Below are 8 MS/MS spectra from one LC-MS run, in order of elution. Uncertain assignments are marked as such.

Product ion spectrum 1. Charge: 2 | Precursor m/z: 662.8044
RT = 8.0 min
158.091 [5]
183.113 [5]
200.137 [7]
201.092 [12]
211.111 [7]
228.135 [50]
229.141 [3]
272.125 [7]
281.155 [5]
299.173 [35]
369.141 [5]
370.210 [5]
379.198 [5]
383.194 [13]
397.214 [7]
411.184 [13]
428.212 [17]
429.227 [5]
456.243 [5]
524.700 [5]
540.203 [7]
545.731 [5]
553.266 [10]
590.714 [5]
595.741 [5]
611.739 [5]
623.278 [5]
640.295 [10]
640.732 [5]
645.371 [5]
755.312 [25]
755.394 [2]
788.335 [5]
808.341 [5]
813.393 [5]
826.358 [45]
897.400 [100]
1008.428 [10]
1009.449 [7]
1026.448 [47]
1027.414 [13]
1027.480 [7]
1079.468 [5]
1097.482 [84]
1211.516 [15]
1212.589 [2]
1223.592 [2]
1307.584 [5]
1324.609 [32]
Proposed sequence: LNAEAADNESYK, probability 0.99
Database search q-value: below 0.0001
Precursor neutral mass: 1323.594 Da
Residues whose order the peaks leave open: N8-E9, S10-K12
Ions assigned:
397.214: y3
640.295: y5
755.312: y6
826.358: y7
897.400: y8
1026.448: y9
1097.482: y10
1211.516: y11
228.135: b2
299.173: b3
428.212: b4
379.198: y3-18
623.278: y5-17
808.341: y7-18
1008.428: y9-18
1079.468: y10-18
211.111: b2-17
281.155: b3-18
411.184: b4-17
553.266: b6-17
200.137: a2
1324.609: parent
272.125: AEA internal

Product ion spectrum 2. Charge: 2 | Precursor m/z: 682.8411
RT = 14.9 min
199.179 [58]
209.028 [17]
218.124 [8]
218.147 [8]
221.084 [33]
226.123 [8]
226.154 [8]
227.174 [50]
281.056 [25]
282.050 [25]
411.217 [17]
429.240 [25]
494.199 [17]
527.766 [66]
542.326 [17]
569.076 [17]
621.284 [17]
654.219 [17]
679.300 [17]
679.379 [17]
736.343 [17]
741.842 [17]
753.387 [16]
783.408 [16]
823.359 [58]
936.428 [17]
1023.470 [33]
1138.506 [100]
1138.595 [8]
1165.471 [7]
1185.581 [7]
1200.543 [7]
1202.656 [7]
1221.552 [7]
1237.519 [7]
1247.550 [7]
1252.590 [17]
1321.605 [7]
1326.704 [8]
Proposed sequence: LIDSISDNC[+57.0215]TVK, probability 0.90
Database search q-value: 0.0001
Precursor neutral mass: 1363.668 Da
Residues whose order the peaks leave open: D7-K12
Ions assigned:
736.343: y6
823.359: y7
936.428: y8
1023.470: y9
1138.506: y10
227.174: b2
429.240: b4
542.326: b5
411.217: b4-18
1200.543: b11-18
199.179: a2

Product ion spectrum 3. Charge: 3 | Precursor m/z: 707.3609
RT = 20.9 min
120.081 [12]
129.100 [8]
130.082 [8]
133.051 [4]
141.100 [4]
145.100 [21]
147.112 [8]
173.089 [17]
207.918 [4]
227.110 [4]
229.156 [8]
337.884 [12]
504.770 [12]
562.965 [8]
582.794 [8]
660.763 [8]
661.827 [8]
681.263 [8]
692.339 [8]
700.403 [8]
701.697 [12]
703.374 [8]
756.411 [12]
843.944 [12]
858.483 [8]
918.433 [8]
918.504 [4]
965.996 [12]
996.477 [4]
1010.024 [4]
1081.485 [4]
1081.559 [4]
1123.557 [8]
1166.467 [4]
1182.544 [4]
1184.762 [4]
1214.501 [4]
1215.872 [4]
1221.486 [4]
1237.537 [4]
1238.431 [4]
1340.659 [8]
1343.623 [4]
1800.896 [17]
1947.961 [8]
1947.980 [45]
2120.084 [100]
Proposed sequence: TAFDSSLKFDAYRQETLK, probability 0.90
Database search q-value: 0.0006
Precursor neutral mass: 2119.061 Da
Residues whose order the peaks leave open: D4-S6, L7-F9, A11-L17
Ions assigned:
147.112: y1
504.770: y8(2+)
1123.557: y9
756.411: y12(2+)
1800.896: y15
1947.980: y16
1010.024: y17(2+)
173.089: b2
129.100: y1-18
965.996: y16-17(2+)
145.100: a2
701.697: parent-17(3+)
120.081: imm(F)

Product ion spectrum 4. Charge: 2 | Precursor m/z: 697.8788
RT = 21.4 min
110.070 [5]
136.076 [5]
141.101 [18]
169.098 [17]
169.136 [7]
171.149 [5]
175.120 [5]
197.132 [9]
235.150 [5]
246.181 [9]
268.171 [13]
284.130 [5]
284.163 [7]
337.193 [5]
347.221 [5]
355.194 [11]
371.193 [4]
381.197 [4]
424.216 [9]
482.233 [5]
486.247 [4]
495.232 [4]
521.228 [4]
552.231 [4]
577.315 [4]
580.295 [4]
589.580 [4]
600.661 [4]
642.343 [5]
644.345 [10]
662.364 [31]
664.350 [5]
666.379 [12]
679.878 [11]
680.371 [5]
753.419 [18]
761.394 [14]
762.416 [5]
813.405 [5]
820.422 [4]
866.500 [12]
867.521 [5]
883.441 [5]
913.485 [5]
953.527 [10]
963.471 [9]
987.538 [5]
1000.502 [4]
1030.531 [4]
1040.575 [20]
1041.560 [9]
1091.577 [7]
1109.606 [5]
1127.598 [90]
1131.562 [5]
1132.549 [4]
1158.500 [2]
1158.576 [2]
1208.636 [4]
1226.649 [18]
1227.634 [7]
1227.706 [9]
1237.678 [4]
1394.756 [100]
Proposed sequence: APVSSSLSTAFTVK, probability 0.99
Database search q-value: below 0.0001
Precursor neutral mass: 1393.743 Da
Residues whose order the peaks leave open: T9-T12, V13-K14
Ions assigned:
246.181: y2
666.379: y6
753.419: y7
866.500: y8
953.527: y9
1040.575: y10
1127.598: y11
1226.649: y12
662.364: y13(2+)
169.098: b2
268.171: b3
355.194: b4
642.343: b7
1208.636: y12-18
337.193: b4-18
424.216: b5-18
883.441: b10-18
1030.531: b11-18
1131.562: b12-18
141.101: a2
1394.756: parent
284.163: PVS internal
371.193: PVSS internal

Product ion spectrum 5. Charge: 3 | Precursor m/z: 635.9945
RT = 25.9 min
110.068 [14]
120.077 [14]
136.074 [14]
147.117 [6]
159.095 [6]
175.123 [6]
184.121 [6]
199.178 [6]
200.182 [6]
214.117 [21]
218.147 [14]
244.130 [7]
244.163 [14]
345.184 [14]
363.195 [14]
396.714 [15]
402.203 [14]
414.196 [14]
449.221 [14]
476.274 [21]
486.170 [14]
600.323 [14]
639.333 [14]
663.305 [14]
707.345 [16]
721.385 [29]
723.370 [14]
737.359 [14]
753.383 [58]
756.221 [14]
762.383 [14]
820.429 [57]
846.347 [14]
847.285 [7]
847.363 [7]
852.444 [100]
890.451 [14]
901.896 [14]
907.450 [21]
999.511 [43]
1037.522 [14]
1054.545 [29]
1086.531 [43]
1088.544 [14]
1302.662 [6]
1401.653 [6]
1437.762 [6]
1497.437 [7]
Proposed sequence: LLNHENVSFVNYLTDK, probability 0.90
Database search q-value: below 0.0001
Precursor neutral mass: 1904.962 Da
Residues whose order the peaks leave open: L1-V7, L13-K16
Ions assigned:
476.274: y4
639.333: y5
753.383: y6
852.444: y7
999.511: y8
1086.531: y9
820.429: b7
907.450: b8
1054.545: b9
244.130: y2-18
345.184: y3-18
402.203: b7-17(2+)
890.451: b8-17
1037.522: b9-17
707.345: b12-17(2+)
199.178: a2
214.117: NV internal
136.074: imm(Y)

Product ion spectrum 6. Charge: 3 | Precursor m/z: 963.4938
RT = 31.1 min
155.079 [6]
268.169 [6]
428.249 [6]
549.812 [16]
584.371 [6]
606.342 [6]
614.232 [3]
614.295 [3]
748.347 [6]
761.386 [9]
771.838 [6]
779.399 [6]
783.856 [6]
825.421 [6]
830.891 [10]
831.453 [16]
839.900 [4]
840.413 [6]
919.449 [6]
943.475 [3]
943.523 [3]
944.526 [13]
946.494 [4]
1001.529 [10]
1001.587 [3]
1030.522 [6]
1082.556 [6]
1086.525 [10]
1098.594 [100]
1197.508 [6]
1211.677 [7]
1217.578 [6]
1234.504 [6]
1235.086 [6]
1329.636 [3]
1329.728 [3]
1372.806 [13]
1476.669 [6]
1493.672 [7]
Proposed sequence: LDSDGSGTIDKQEFLAIPGISSNPLASR, probability 0.60; else something unlisted, probability 0.40
Precursor neutral mass: 2887.460 Da
Ions assigned:
944.526: y9
1001.529: y10
1098.594: y11
1211.677: y12
606.342: y12(2+)
1217.578: b12
1493.672: b14
614.232: b7-18
1476.669: b14-17
830.891: b16-17(2+)
268.169: IPG internal

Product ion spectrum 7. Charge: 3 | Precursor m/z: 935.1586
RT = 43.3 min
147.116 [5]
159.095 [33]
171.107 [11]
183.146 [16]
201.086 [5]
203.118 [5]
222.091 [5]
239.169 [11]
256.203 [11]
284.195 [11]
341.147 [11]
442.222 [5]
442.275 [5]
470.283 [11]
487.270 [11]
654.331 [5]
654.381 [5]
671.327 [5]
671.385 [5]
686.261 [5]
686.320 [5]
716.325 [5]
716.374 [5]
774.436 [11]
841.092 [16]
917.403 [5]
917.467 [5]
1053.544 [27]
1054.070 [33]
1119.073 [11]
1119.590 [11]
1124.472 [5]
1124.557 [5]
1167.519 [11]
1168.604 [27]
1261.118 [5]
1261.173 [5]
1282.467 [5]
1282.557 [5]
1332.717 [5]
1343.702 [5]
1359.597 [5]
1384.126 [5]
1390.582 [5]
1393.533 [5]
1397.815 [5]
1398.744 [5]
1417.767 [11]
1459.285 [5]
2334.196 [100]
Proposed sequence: GLLWPMPITYDVSEEVAKELTVGQK, probability 0.90
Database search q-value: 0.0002
Precursor neutral mass: 2802.454 Da
Residues whose order the peaks leave open: G1-L3, P7-V12, S13-K18, E19-Q24
Ions assigned:
147.116: y1
774.436: y7
1417.767: y13
1053.544: y19(2+)
1119.073: y20(2+)
2334.196: y21
284.195: b3
470.283: b4
256.203: a3

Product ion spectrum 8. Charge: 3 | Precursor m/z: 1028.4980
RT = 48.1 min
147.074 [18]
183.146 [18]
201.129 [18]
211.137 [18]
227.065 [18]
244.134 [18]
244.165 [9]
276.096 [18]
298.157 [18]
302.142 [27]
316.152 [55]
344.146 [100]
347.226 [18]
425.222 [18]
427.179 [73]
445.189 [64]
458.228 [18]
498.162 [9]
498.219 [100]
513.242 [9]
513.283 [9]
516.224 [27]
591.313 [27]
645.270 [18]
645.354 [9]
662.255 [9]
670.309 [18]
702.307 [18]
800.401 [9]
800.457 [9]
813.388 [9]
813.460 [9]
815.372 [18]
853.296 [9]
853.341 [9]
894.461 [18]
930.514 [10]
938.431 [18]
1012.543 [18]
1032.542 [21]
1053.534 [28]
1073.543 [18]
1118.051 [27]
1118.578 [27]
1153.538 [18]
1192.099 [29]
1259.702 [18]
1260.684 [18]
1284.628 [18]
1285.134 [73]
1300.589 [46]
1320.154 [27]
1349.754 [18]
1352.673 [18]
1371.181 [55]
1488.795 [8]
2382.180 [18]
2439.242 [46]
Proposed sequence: [+42.0106]-SDVTAEGFEC[+57.0215]SPIFELLNEALKDESLK, probability 0.90
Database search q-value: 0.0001
Precursor neutral mass: 3082.472 Da
Residues whose order the peaks leave open: S1-V3, C10-L16, L17-N18, E19-E24, S25-K27
Ions assigned:
347.226: y3
1032.542: y9
1259.702: y11
1053.534: y18(2+)
1118.051: y19(2+)
2382.180: y20
2439.242: y21
1284.628: y22(2+)
1320.154: y23(2+)
344.146: b3
445.189: b4
516.224: b5
645.270: b6
702.307: b7
227.065: b2-18
427.179: b4-18
498.219: b5-18
316.152: a3

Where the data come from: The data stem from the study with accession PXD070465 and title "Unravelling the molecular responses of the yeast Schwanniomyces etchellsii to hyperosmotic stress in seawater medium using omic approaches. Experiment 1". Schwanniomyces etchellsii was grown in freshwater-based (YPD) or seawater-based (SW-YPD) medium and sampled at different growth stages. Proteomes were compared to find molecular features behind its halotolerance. Sample details: organism: Schwanniomyces etchellsii; strain: CECT 11406; material: yeast cells. Digestion of the proteins employed trypsin. MS/MS acquired on TripleTOF 6600+.